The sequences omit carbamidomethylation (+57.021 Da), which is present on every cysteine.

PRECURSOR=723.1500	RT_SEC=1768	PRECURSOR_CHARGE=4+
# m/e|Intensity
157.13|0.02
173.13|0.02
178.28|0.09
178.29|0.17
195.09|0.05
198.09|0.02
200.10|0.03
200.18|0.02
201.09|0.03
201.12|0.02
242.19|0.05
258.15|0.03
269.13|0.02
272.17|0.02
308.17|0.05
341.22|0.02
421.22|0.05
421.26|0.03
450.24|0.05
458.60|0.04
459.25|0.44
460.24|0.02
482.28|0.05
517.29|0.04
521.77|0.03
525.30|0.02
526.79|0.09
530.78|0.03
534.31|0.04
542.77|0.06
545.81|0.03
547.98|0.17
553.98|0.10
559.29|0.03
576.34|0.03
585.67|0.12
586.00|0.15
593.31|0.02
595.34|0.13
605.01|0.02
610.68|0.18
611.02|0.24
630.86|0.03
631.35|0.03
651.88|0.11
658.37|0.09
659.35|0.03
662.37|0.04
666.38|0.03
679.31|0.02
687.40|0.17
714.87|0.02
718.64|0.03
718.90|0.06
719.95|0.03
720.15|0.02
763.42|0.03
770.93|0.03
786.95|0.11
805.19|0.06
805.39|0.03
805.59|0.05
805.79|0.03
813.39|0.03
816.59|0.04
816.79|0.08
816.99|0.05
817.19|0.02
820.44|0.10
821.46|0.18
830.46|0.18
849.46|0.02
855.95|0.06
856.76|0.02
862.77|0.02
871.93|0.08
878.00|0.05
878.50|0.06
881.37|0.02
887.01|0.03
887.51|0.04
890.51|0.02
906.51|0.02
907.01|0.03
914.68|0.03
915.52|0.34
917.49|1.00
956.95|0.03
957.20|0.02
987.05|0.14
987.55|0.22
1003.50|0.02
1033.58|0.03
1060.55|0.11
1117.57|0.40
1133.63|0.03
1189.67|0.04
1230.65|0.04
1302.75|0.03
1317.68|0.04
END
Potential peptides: {"GHIINKGEAIGVIAAQSIGE[Methyl]PGTQLTMR[Methyl]": 0.90}
Calculated monoisotopic mass: 2888.5542 Da | Error: +5.8 ppm | Cleavages seen: 20 of 27 | Protein: DNA-directed RNA polymerase subunit beta' (rpoC, P0A8T8) | Residues the ladder does not order: G1-H2, N5-E8, A9-I10, T26-R28
Fragment annotation:
internal SI-CO	173.13
b(2)	195.09
internal AQ	200.10
internal EA	201.09
internal SI	201.12
internal SIG	258.15
b(3)	308.17
internal IIN	341.22
y(3)	421.22
b(4)	421.26
y(8)-H2O^2	450.24
b(14)^3	458.60
y(8)^2	459.25
b(15)^3	482.28
b(10)^2	517.29
y(9)-H2O^2	521.77
y(9)^2	530.78
y(4)	534.31
b(11)^2	545.81
b(17)^3	553.98
y(10)^2	559.29
b(12)^2	595.34
b(19)^3	610.68
b(19)^3+i	611.02
b(13)^2	651.88
b(20)^3	658.37
y(12)^2	659.35
y(5)	662.37
b(14)^2	687.40
y(13)-NH3^2	714.87
prec-H2O^4	718.64
prec-NH3^4	718.90
y(6)	763.42
b(16)^2	786.95
y(7)	820.44
b(17)-H2O^2	821.46
b(17)^2	830.46
b(8)	849.46
b(18)-H2O^2	878.00
b(18)-NH3^2	878.50
b(18)^2	887.01
b(18)^2+i	887.51
b(19)-H2O^2	906.51
b(19)-NH3^2	907.01
b(19)^2	915.52
y(8)	917.49
b(20)^2	987.05
b(20)^2+i	987.55
b(10)	1033.58
y(9)	1060.55
y(10)	1117.57
b(12)	1189.67
y(11)	1230.65
b(13)	1302.75
y(12)	1317.68

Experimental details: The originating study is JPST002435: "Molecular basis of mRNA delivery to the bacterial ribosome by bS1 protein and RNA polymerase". This sample is of Escherichia coli origin. Digestion protease: trypsin. How were the spectra acquired? On Orbitrap Fusion Lumos, using HCD.